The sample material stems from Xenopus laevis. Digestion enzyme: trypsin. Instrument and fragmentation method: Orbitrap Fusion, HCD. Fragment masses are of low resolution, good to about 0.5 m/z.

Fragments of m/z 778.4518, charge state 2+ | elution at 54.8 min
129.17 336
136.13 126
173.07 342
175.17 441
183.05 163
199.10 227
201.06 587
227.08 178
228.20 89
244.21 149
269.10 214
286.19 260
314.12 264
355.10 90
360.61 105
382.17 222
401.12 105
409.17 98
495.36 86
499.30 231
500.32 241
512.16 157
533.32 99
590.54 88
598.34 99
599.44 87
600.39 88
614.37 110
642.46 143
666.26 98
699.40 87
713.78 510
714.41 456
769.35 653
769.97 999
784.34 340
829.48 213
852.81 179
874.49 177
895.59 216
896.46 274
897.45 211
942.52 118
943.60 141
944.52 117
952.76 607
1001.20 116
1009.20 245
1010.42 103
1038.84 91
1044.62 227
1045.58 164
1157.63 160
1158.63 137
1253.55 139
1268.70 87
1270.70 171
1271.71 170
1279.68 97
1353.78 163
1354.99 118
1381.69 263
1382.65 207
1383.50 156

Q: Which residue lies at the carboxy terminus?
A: Arginine, written R.

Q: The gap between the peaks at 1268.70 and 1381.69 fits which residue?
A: Gap 112.99: leucine or isoleucine (L/I), residue mass 113.08.

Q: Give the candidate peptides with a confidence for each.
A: ERIIFIGPPSSAIR (99%)

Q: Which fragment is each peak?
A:
y1: 175.17
y5: 533.32
y8: 784.34
y10: 1044.62
y11: 1157.63
y12: 1270.70
y13(2+): 713.78
b2: 286.19
b4: 512.16
b7: 829.48
b12: 1268.70
b13: 1381.69
b2-NH3: 269.10
b3-NH3: 382.17
b4-NH3: 495.36
b5-NH3: 642.46
prec-H2O(2+): 769.35
y10 13C: 1045.58
y11 13C: 1158.63
y12 13C: 1271.71
b13 13C: 1382.65

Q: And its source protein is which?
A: Methylcrotonoyl-CoA carboxylase subunit alpha, mitochondrial (mccc1.S, Q6GMB7), residues 139 to 152; number of other genes with the same peptide: 1.

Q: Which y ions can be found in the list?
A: y1, y5, y8, y10, y11, y12 and y13.